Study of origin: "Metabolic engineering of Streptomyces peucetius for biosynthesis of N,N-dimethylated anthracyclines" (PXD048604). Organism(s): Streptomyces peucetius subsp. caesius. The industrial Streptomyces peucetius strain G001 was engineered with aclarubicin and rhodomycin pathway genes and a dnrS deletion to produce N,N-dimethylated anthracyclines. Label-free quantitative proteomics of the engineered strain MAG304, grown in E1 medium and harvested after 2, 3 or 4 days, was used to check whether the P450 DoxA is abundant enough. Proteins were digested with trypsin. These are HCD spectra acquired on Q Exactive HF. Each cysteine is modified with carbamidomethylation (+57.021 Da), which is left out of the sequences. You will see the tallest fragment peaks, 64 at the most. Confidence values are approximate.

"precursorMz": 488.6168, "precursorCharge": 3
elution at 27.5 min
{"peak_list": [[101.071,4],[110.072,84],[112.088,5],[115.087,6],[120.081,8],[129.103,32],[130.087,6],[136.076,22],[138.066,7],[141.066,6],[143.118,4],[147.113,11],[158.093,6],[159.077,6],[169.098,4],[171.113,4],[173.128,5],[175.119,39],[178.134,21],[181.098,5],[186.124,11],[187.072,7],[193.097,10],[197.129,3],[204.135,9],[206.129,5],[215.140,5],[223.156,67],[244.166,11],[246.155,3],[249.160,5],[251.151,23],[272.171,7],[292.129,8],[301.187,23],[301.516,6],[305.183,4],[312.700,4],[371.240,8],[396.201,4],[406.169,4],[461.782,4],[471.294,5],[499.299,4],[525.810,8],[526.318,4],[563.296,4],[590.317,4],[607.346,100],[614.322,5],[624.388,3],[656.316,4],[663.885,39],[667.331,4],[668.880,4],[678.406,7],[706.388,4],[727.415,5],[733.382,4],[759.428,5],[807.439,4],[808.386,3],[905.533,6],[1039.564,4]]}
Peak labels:
y1 +R 175.119
y3 +PV 371.240
y3²⁺ 186.124
y5 +PR 624.388
y5²⁺ 312.700
y8²⁺ +NLA 461.782
y9²⁺ +Q 525.810
y10²⁺ +Y 607.346
y11²⁺ +I 663.885
b2 +HI 251.151
b5 +YQN 656.316
y1-NH3 158.093
y6-NH3 678.406
y8-NH3 905.533
b3-H2O 396.201
a2 223.156
AP internal 169.098
PV internal 197.129
YQ internal 292.129
YQN internal 406.169
imm Q 101.071
imm H 110.072
imm R-NH3 112.088
imm Y 136.076
Assignment: HIYQNLAPRPVR
Posterior probability: 0.90
PTMs: none
Formula: C66H106N22O16
Share of listed intensity explained: 63%
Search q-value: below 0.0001
Protein match: Aldehyde dehydrogenase family protein (OGH68_22445, A0ABY6IAE3)
Residues: 480-491
Precursor neutral mass: 1462.829 Da